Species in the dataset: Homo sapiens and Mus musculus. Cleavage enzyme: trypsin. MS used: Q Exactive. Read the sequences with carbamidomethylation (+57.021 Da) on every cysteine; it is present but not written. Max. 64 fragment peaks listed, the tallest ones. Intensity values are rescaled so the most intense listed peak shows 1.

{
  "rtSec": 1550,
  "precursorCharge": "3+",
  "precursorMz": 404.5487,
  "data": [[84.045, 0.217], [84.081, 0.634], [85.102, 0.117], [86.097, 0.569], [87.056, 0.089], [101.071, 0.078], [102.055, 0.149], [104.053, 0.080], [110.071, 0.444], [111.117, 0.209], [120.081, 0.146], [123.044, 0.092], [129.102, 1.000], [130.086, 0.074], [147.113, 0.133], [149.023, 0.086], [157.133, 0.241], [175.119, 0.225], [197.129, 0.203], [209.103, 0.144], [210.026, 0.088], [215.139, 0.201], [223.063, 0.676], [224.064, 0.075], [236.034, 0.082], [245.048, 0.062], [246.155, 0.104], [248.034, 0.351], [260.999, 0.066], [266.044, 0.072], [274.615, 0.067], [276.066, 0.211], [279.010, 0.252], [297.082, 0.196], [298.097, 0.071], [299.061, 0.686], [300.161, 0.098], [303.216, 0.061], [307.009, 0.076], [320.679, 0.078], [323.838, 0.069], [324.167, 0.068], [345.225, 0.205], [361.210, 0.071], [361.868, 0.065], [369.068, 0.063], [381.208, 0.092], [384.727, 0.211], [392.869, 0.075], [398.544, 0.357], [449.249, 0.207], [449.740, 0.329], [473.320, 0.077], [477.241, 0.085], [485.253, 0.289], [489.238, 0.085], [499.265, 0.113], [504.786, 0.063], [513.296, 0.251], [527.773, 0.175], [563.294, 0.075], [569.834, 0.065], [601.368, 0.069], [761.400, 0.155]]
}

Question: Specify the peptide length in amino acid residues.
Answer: Length: 10 residues.

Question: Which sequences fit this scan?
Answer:
* ELAHCQKVAR [almost certain, 99%]

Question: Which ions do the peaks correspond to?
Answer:
imm(E-H2O)	84.05
imm(K-NH3)	84.08
imm(L/I)	86.10
imm(Q)	101.07
a1	102.06
imm(H)	110.07
y1	175.12
a2	215.14
y2	246.16
y7³⁺	300.16
y8³⁺	323.84
y3	345.23
y6²⁺	381.21
p-H2O³⁺	398.54
y7²⁺	449.74
y4	473.32
y8²⁺	485.25
y5	601.37
y6	761.40